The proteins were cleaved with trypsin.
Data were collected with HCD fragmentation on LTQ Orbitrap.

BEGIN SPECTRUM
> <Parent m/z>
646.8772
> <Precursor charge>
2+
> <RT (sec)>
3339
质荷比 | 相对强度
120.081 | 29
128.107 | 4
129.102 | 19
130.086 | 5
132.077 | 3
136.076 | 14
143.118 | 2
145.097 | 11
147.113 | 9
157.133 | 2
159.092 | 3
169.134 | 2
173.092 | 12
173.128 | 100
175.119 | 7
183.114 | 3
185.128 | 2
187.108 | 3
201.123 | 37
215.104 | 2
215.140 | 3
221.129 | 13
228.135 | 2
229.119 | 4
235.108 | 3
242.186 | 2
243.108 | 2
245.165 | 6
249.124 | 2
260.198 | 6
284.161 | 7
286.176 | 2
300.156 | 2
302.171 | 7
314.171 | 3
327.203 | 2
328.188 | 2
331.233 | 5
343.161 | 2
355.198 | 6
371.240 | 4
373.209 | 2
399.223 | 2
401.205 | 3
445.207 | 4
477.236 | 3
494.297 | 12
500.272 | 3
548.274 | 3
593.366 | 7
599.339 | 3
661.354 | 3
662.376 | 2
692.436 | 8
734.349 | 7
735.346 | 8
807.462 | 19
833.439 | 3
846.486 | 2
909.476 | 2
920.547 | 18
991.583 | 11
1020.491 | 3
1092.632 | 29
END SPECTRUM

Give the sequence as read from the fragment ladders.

Given a precursor m/z of 646.8772 and a charge of 2+, the neutral mass equals 1291.740 Da.

Stepping through the y ions from the C-terminus, beginning from water plus a proton (19.018):
y1 147.113: +128.095 = K
y2 260.198: +113.085 = L/I
y3 331.233: +71.035 = A
y4 494.297: +163.064 = Y
y5 593.366: +99.069 = V
y6 692.436: +99.070 = V
y7 807.462: +115.026 = D
y8 920.547: +113.085 = L/I
y9 991.583: +71.036 = A
y10 1092.632: +101.049 = T
Intact peptide (MH+) less the final y ion: 200.12 = perhaps L/I + S, or T + V (order unknown)

b ladder (N-terminus first), start = proton (1.007):
b2 201.123: +200.116 = perhaps L/I + S, or T + V (order unknown)
b3 302.171: +101.048 = T
b4 373.209: +71.038 = A

Partial sequence: [200.116]TALDVVYALK. Leu and Ile weigh the same, so both are written L.

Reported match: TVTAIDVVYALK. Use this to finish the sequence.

TV weighs 200.116, for the gap of 200.116.
Peptide mass: 1291.739 Da (calculated).

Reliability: 99%
Matched peaks: 129.102 = y1-H2O, 130.086 = y1-NH3, 136.076 = imm. Y, 145.097 = internal-TA-CO, 147.113 = y1, 157.133 = internal-AI-CO, 173.092 = internal-TA, 173.128 = a2, 183.114 = b2-H2O, 185.128 = internal-AI, 187.108 = internal-DV-CO, 201.123 = b2, 215.104 = internal-DV, 229.119 = internal-ID, 235.108 = internal-YA, 242.186 = y2-H2O, 260.198 = y2, 284.161 = b3-H2O, 286.176 = internal-TAI, 300.156 = internal-AID, 302.171 = b3, 314.171 = internal-DVV, 328.188 = internal-IDV, 331.233 = y3, 355.198 = b4-H2O, 373.209 = b4, 399.223 = internal-AIDV, 401.205 = internal-TAID, 477.236 = internal-DVVY, 494.297 = y4, 593.366 = y5, 692.436 = y6, 807.462 = y7, 920.547 = y8, 991.583 = y9, 1092.632 = y10